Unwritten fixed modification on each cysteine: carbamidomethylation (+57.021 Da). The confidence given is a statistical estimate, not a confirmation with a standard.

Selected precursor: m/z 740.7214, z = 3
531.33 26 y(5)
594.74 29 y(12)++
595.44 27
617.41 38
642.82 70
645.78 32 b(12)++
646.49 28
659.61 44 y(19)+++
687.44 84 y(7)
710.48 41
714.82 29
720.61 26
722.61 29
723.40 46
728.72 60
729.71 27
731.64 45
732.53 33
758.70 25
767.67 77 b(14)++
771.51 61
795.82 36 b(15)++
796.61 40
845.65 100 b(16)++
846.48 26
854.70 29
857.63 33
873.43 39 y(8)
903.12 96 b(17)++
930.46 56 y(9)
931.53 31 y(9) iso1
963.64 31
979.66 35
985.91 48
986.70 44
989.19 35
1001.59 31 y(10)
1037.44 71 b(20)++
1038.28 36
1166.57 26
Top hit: MLPEVNHIVSVAGWGVDPATK [99%]
Modified residues: none
Chemical formula: C100H158N26O29S
Precursor mass error: +0.7 ppm
Order not shown by the fragments: M1-L2, P3-V9, S10-V11, P18-T20

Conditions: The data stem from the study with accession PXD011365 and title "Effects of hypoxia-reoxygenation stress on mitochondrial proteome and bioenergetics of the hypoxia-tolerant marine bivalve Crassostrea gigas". This one is from Magallana gigas. The sample: material: gill mitochondria; extract: phosphoprotein-enriched mitochondrial proteins. enzyme=trypsin. Fragment tolerance: 0.5 m/z.